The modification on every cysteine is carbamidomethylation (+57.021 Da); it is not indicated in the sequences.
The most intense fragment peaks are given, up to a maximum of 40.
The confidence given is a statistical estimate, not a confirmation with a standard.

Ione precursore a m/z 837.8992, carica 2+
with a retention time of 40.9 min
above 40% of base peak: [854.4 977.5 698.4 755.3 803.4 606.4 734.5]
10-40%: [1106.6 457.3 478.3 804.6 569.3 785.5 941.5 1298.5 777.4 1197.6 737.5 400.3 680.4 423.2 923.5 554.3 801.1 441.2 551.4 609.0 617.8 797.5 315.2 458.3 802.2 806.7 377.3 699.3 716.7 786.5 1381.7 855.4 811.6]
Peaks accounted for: {"y3": 377.3, "y4": 478.3, "y5": 606.4, "y6": 734.5, "y9": 977.5, "y10": 1106.6, "y11^2": 617.8, "b4": 441.2, "b5": 569.3, "b6": 698.4, "b7": 755.3, "b8": 854.4, "b9": 941.5, "b11": 1197.6, "b12": 1298.5, "y11-18^2": 609.0, "b4-18": 423.2, "b5-18": 551.4, "b6-18": 680.4, "b9-18": 923.5, "b13-18": 1381.7, "b6 M+1": 699.3, "b8 M+1": 855.4}
Best match: (-17.03)-QLSEQEGVSQQTTTR
Estimated probability: 99%
Modifications: cyclisation to pyroglutamate on the N-terminus
Formula: C67H111N21O29
Monoisotopic mass: 1673.7857 Da
Precursor error: -1.1 ppm
Cleavages seen: 9 of 14
Protein match: Paramyosin, long form (Prm, P35415)
Neutral mass: 1673.784 Da

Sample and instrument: Organism(s): Drosophila melanogaster. Recorded for this sample: material: brain (adult neurons); genotype: elavGS-driven polyPR (90-100 repeats) with GSTAP tag; treatment: bait: polyPR; extract: tandem affinity purification (GSTAP). Proteins were cut into peptides with trypsin. Acquisition details: instrument LTQ Orbitrap Velos, fragmentation CID. Fragment tolerance: 0.5 m/z.